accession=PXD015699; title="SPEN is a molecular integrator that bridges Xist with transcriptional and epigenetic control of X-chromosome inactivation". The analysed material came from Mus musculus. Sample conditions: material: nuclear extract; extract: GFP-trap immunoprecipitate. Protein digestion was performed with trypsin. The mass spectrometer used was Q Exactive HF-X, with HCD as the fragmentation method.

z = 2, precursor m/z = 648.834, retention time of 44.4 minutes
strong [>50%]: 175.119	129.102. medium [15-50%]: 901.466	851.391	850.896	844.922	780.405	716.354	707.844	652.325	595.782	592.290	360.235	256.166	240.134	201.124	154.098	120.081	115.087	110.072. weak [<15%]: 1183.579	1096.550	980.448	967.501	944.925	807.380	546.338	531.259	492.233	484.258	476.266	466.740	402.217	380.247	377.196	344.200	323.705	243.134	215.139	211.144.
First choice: LSETDFKVMAR
Probability correct: 0.99
Alternatives: nothing close
Explained intensity: 22%
Measured neutral mass: 1295.653 Da
Matched peaks: 120.081 (immonium F) | 175.119 (y1) | 201.124 (b2) | 377.196 (y3) | 476.266 (y4) | 484.258 (y8(2+)) | 592.290 (y10(2+)) | 967.501 (y8) | 1096.550 (y9) | 1183.579 (y10)